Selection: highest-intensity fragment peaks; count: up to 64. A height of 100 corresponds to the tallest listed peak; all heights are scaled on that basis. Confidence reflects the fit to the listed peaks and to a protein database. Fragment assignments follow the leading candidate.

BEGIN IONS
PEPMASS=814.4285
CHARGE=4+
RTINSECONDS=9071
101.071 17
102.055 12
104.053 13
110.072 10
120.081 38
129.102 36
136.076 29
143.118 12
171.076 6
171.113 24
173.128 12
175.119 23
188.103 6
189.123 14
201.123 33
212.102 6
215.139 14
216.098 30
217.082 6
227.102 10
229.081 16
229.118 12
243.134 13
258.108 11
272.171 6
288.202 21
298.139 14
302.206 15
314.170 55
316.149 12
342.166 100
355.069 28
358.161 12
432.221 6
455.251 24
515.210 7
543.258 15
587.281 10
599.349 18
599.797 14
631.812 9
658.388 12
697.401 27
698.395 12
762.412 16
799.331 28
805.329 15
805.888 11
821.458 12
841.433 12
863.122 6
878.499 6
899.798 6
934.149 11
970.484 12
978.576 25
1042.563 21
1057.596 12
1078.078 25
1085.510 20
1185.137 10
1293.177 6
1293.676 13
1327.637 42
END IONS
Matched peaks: 175.119: y1 +R, 697.401: y7, 978.576: y10 +PAL, 1042.563: y20++, 1078.078: y21++ +A, 1185.137: y23++ +TL, 1293.177: y25++ +SE, 934.149: y27+++ +SQ, 229.081: b2 +[+42.0106]-AD, 342.166: b3 +I, 455.251: b4 +L, 314.170: a3, 298.139: int DLS-H2O, 316.149: int DLS, 101.071: immonium Q, 102.055: immonium E, 120.081: immonium F, 1293.676: y25++ 13C
Sequence: [+42.0106]-ADILSQSETLASQDLSGDFKKPALPVSPAAR
How sure: 90%
Modifications: acetylation on the N-terminus | Formula: C142H232N38O49 | Calculated mass: 3253.6830 Da | Precursor mass error: +0.6 ppm | Share of listed intensity explained: 40% | Cleavages seen: 10 of 30 | Organism: Homo sapiens

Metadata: Material from Homo sapiens was analysed. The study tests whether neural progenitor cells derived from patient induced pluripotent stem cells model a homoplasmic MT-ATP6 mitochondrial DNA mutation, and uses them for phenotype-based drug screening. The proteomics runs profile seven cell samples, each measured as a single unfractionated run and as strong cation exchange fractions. Sample details: method: strong cation exchange fractionation; extract: strong cation exchange peptide fraction; fraction: SCX fraction 5. Protease for the digest: trypsin. Precursors were fragmented using HCD.